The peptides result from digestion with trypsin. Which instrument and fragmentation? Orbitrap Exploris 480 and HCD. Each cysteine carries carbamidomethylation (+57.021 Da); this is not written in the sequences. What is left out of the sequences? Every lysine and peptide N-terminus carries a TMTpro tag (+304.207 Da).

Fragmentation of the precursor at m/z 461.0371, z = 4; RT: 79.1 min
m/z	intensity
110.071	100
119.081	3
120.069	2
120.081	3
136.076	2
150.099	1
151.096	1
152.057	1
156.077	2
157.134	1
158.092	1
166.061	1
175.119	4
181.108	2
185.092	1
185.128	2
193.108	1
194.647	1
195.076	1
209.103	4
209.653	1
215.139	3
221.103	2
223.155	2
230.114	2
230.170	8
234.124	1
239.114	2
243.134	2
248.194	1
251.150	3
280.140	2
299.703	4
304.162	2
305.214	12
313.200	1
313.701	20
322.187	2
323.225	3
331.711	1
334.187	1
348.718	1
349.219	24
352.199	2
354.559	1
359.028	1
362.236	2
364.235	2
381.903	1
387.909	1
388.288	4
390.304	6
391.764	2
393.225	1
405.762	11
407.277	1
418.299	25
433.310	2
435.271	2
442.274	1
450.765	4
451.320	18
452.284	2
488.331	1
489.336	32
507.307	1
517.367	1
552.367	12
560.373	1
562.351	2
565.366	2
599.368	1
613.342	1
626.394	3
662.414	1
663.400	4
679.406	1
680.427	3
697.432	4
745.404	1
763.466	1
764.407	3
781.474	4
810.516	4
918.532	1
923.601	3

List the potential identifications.
LAHALLHTQTK [confident, 99%]

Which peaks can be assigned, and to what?
immonium H 110.071 | b2 489.336 | b1 418.299 | b4++ 349.219 | b3++ 313.701 | y1 451.320 | whole tag 305.214 | y2 552.367 | b5++ 405.762 | a1 390.304 | b4 697.432 | b5 810.516 | y5-H2O++ 450.765 | y3-NH3 663.400 | y4 781.474 | AH internal 209.103 | y3 680.427 | b6 923.601 | LH internal 251.150 | b3 626.394 | HT-H2O internal 221.103 | HT internal 239.114 | HALL internal 435.271 | TQ internal 230.114 | LH-CO internal 223.155 | y1-H2O 433.310 | AH-CO internal 181.108 | AHA internal 280.140 | AL internal 185.128 | LHT internal 352.199 | HAL internal 322.187 | LLH internal 364.235 | LHT-H2O internal 334.187 | y6-H2O++ 507.307 | y8-H2O++ 599.368 | y3-H2O++ 331.711 | y4-H2O 763.466 | y3-H2O 662.414 | y5 918.532 | b8+++ 387.909 | AHAL internal 393.225 | AL-CO internal 157.134